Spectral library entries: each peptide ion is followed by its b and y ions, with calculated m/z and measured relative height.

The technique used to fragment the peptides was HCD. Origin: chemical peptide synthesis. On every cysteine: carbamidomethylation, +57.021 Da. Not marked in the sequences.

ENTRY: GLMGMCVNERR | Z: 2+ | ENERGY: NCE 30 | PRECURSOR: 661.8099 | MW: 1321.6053
peak_mz;Height;ion
175.119;100.0;y1
576.757;89.8;y9++
331.220;79.5;y2
1148.501;53.7;b10
171.113;20.4;b2
511.237;20.0;y8++
992.400;19.1;b9
359.175;11.5;b4
$$$$

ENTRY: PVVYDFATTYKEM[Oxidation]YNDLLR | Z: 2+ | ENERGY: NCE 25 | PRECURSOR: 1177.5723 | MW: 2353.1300
peak_mz;Height;ion
1069.498;100.0;y8
1029.978;97.0;y16++
1079.512;95.5;y17++
792.393;93.3;b7
1461.704;89.7;y11
1562.752;87.7;y12
175.119;82.1;y1
1633.789;81.6;y13
1197.593;78.7;y9
890.932;72.9;y14++
401.287;72.4;y3
574.287;64.3;b5
948.446;58.6;y15++
296.197;56.7;b3
1780.857;54.0;y14
1561.724;45.2;b13
$$$$

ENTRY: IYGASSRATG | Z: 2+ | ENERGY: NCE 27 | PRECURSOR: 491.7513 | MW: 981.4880
peak_mz;Height;ion
706.348;100.0;y8
869.411;22.1;y9
277.155;21.0;b2
578.289;13.6;y6
435.209;8.7;y9++
334.176;7.9;b3
649.326;6.9;y7
491.257;4.4;y5
492.245;3.8;b5
405.213;1.8;b4
454.235;1.0;b9++
177.087;1.0;y2
404.225;0.7;y4
806.416;0.7;b8
735.378;0.3;b7
325.167;0.3;y7++
403.711;0.3;b8++
353.678;0.3;y8++
289.648;0.2;y6++
248.124;0.2;y3
$$$$

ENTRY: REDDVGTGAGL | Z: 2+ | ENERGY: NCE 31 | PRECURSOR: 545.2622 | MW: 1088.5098
peak_mz;Height;ion
830.364;100.0;b8
189.123;93.1;y2
901.401;79.0;b9
958.422;61.0;b10
516.205;47.2;b4
132.102;44.1;y1
615.273;31.3;b5
773.342;22.8;b7
672.295;22.5;b6
260.160;11.1;y3
387.175;7.9;b7++
401.178;6.9;b3
415.686;5.2;b8++
$$$$

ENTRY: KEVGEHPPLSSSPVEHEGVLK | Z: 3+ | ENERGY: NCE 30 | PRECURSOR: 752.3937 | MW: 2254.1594
peak_mz;Height;ion
788.422;100.0;y15++
680.336;95.8;b6
504.280;78.1;y9++
624.815;70.7;b12++
1007.552;55.1;y9
1248.622;54.2;b12
147.113;37.3;y1
682.388;32.1;y6
1064.039;32.1;y20++
999.518;29.1;y19++
811.431;25.3;y7
1268.648;22.3;y12
494.267;20.8;b9++
260.197;20.7;y2
739.896;18.9;y14++
949.984;18.5;y18++
416.287;18.2;y4
910.499;17.8;y8
258.145;16.2;b2
1094.584;15.1;y10
543.277;11.6;b5
856.952;11.5;y16++
722.875;10.9;b14++
1181.616;10.6;y11
581.299;9.9;b11++
547.796;8.4;y10++
389.198;8.3;b7++
545.329;8.2;y5
$$$$

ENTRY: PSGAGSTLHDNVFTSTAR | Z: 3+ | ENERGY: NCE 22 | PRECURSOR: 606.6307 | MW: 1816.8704
peak_mz;Height;ion
817.400;100.0;y16++
860.916;98.6;y17++
568.770;59.5;b12++
753.371;43.2;y14++
682.352;40.8;y6
185.092;37.0;b2
519.236;23.3;b11++
574.278;21.9;y10++
462.215;20.2;b10++
535.283;17.7;y5
404.701;15.7;b9++
313.151;12.3;b4
788.889;11.2;y15++
895.463;10.2;y8
1010.490;10.2;y9
724.860;9.7;y13++
642.304;8.7;b13++
671.336;6.9;b8
434.236;6.7;y4
630.820;6.0;y11++
781.420;5.9;y7
681.344;5.8;y12++
242.114;5.8;b3
808.395;5.5;b9
692.828;3.6;b14++
558.252;3.1;b7
175.119;2.2;y1
$$$$

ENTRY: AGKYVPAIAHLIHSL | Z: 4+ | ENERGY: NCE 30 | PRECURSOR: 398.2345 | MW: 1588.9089
peak_mz;Height;ion
110.071;100.0;H immonium
519.293;87.0;b5
356.193;70.8;y3
420.224;68.3;b4
536.319;63.5;y10++
487.793;49.0;y9++
790.457;42.3;y7
357.882;39.4;y10+++
219.134;39.0;y2
469.277;38.7;y4
452.274;36.6;y8++
395.732;36.5;y7++
719.420;33.7;y6
582.361;32.1;y5
235.142;30.4;y4++
360.214;27.9;y6++
257.161;25.9;b3
132.102;19.9;y1
903.541;19.3;y8
129.066;9.6;b2
308.676;8.4;b6++
$$$$

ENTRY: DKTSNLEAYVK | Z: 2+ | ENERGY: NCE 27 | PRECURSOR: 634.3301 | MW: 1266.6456
peak_mz;Height;ion
1024.531;100.0;y9
244.129;66.7;b2
923.483;54.0;y8
147.113;53.6;y1
576.817;34.3;y10++
246.181;28.2;y2
345.177;27.8;b3
836.451;20.1;y7
609.324;19.1;y5
480.282;19.0;y4
722.408;15.3;y6
1022.479;14.2;b9
1121.547;12.4;b10
409.245;11.6;y3
859.416;10.8;b8
788.378;7.7;b7
432.209;4.6;b4
$$$$

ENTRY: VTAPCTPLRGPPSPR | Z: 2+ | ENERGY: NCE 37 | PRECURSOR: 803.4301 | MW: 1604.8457
peak_mz;Height;ion
667.848;100.0;b13++
667.854;100.0;y12++
610.331;87.4;y6
175.119;82.4;y1
703.372;48.8;y13++
272.172;47.7;y2
201.123;25.4;b2
996.530;24.2;b9
553.309;22.4;y5
488.788;21.5;y9++
1334.688;20.3;b13
1334.700;20.3;y12
539.312;19.6;y10++
$$$$

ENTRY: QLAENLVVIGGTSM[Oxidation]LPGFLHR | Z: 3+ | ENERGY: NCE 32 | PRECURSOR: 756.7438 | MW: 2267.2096
peak_mz;Height;ion
726.405;100.0;y6
1288.647;20.0;y12
363.706;20.0;y6++
839.489;16.0;y7
175.119;14.6;y1
242.150;13.6;b2
644.827;13.6;y12++
701.369;13.2;y13++
312.178;9.9;y2
629.352;9.8;y5
669.357;9.5;b6
425.262;9.4;y3
750.903;9.4;y14++
313.187;9.3;b3
1073.556;8.0;y9
768.425;7.3;b7
1401.731;7.2;y13
800.437;7.1;y15++
867.493;6.4;b8
1231.625;6.0;y11
986.524;5.6;y8
616.316;5.1;y11++
1500.799;5.0;y14
537.282;3.9;y9++
1174.604;3.9;y10
442.230;3.4;b4
572.330;2.8;y4
587.805;2.5;y10++
420.248;2.4;y7++
1014.041;2.1;y19++
914.001;1.9;y17++
856.979;1.7;y16++
556.273;1.6;b5
978.522;1.4;y18++
980.578;1.2;b9
$$$$

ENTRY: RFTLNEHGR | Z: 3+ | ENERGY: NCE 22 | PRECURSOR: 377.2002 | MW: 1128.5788
peak_mz;Height;ion
369.199;100.0;y3
405.224;75.1;b3
232.140;59.6;y2
518.309;59.3;b4
632.352;53.3;b5
185.103;45.4;y3++
498.242;43.5;y4
612.285;36.5;y5
761.394;29.9;b6
306.646;24.2;y5++
449.730;17.1;b7++
249.625;14.2;y4++
487.246;11.5;y8++
304.177;8.7;b2
175.119;8.1;y1
363.188;6.4;y6++
316.679;4.6;b5++
381.201;4.0;b6++
413.712;3.2;y7++
259.658;3.1;b4++
725.369;2.7;y6
478.241;2.2;b8++
826.417;2.0;y7
203.116;1.6;b3++
$$$$